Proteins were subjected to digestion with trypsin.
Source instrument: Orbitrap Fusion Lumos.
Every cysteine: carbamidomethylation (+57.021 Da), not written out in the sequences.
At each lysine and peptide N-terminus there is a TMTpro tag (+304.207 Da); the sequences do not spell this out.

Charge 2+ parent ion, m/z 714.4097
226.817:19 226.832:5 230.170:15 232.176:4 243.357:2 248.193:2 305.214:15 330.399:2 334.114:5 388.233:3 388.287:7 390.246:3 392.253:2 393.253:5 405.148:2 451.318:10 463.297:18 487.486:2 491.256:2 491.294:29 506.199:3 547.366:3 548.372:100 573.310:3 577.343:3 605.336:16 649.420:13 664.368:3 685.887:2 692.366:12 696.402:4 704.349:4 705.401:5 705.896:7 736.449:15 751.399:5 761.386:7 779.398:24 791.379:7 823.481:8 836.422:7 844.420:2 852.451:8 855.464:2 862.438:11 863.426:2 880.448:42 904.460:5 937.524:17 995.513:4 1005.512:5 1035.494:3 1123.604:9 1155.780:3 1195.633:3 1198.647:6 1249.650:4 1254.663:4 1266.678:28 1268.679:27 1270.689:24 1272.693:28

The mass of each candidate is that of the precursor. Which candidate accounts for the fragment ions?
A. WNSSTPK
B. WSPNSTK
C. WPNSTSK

Answer: A (WNSSTPK). Matches among the b and y ions: 11 for A, 3 for B and 3 for C.

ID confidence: almost certain, 99%
Peaks accounted for:
451.318	y1 +K
548.372	y2 +P
649.420	y3 +T
736.449	y4 +S
823.481	y5 +S
937.524	y6 +N
491.294	b1 +W
605.336	b2 +N
692.366	b3 +S
779.398	b4 +S
880.448	b5 +T
761.386	b4-H2O
862.438	b5-H2O
863.426	b5-NH3
463.297	a1
577.343	a2
664.368	a3
751.399	a4
852.451	a5
705.401	precursor-H2O++
705.896	precursor-NH3++
305.214	cleaved tag